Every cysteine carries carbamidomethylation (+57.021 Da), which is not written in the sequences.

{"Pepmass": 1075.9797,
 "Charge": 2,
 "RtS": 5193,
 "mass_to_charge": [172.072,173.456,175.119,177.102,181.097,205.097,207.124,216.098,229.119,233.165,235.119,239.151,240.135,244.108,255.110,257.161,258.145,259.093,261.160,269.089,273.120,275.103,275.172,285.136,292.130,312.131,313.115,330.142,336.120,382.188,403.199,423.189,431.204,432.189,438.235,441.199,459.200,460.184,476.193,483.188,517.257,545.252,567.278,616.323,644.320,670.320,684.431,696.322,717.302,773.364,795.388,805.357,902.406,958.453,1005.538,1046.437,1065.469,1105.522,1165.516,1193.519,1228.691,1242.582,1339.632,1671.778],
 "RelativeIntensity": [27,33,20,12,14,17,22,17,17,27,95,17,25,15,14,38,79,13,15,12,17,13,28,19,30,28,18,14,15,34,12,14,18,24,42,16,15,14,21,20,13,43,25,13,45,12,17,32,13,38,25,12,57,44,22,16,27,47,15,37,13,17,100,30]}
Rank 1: GNTGFGYDPHFYVEEYQK (0.99)
PTMs: none
Formula: C100H131N23O31
Precursor error: +3.1 ppm
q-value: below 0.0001
Species: Fusobacterium nucleatum
Observed mass: 2149.945 Da
Fragment assignments: 172.072 b2, 177.102 int GF-28, 205.097 int GF, 207.124 int PH-28, 216.098 int NT, 229.119 int VE, 235.119 int PH, 255.110 b3-18, 257.161 y2-18, 258.145 y2-17, 259.093 int EE, 273.120 b3, 275.172 y2, 285.136 int HF, 292.130 int YQ, 312.131 b4-18, 313.115 b4-17, 330.142 b4, 336.120 int GYD, 382.188 int PHF, 438.235 y3, 459.200 b5-18, 460.184 b5-17, 483.188 int FGYD, 545.252 int PHFY, 567.278 y4, 644.320 int PHFYV, 670.320 y10^2, 696.322 y5, 773.364 int PHFYVE, 795.388 y6, 902.406 y14-18^2, 958.453 y7, 1046.437 b10, 1105.522 y8, 1242.582 y9, 1339.632 y10

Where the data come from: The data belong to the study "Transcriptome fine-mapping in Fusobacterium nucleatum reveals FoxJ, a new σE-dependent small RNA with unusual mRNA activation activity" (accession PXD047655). The biological source of the sample is Fusobacterium nucleatum subsp. nucleatum ATCC 23726. Sample details: strain: ATCC 23726; material: cells; genome: NZ_CP028109.1. The peptides come from proteins digested with trypsin. Recorded with HCD fragmentation (instrument: Orbitrap Fusion).